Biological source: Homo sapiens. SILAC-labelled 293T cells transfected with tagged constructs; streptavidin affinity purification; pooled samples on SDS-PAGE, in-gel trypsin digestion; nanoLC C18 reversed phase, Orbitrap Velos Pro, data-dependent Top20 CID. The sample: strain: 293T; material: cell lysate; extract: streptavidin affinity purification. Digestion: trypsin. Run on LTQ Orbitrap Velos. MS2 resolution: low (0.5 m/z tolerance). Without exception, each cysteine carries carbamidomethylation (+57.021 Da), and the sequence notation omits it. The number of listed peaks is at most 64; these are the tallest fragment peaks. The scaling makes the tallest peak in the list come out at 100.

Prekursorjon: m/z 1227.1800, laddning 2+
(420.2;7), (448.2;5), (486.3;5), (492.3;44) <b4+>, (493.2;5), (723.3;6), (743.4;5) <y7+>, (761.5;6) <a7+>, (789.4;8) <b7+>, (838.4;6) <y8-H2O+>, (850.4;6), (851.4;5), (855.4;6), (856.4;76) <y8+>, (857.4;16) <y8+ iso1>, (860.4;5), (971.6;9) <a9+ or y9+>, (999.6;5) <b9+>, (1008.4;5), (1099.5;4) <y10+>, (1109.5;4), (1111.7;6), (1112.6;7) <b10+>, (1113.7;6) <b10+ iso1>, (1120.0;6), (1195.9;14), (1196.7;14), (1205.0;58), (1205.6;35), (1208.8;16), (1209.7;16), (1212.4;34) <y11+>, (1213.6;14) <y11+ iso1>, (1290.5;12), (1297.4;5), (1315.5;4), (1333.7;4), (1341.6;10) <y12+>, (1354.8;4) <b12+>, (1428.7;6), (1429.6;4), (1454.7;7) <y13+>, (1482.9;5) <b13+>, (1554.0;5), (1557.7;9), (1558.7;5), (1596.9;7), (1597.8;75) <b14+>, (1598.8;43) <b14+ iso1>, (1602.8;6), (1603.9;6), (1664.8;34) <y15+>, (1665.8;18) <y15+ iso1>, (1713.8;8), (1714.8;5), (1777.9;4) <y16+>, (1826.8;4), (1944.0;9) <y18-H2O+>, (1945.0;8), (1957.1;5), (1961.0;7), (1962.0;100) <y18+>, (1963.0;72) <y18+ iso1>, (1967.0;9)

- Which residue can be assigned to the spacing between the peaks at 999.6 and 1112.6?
  It works out to 113.0, which fits leucine or isoleucine (L/I) (residue mass 113.1).

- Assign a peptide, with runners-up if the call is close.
  TLR[Label:13C(6)]DPSLPLLELQDIMTSVSGR[Label:13C(6)] (prob. 99%)

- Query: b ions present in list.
  b4, b7, b9, b10, b12, b13 and b14.

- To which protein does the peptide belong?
  Acetyl-CoA carboxylase 1 (ACACA, Q13085), residues 888 to 909.

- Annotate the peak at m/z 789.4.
  Peak m/z 789.4 -> b7+: the first 7 residues (TLRDPSL), charge 1+.